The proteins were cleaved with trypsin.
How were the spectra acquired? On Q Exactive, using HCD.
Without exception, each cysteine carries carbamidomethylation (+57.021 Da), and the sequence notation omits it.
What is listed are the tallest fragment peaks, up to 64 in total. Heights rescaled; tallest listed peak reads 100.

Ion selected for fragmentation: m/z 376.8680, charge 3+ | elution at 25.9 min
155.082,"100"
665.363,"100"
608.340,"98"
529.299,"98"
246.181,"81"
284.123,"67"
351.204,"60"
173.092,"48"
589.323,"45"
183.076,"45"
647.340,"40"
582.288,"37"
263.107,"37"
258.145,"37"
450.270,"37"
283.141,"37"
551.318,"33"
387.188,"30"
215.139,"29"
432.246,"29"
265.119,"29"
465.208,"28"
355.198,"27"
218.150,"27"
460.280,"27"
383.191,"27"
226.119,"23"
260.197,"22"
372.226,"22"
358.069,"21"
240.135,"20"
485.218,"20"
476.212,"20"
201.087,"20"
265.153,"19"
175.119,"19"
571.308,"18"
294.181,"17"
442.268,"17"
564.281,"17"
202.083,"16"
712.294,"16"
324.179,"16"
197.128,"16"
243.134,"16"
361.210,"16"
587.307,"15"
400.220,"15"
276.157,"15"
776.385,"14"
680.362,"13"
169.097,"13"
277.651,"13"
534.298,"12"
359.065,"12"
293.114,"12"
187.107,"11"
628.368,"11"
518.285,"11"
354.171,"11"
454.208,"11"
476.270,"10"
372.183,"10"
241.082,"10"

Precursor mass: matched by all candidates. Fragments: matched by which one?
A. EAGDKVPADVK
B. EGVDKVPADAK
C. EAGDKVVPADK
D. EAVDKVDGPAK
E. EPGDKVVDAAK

Candidate A, EAGDKVPADVK. The matched b and y ions number 7 for A, 1 for B, 4 for C, 3 for D and 2 for E.

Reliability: confident, 99%
Fragment matches: a2 at 173.092, b2-H2O at 183.076, b2 at 201.087, y2 at 246.181, y5^2 at 265.153, int(PAD) at 284.123, y3 at 361.210, int(VPAD) at 383.191, int(GDKV) at 400.220, y4 at 432.246, y5 at 529.299, b6-H2O at 582.288, y6 at 628.368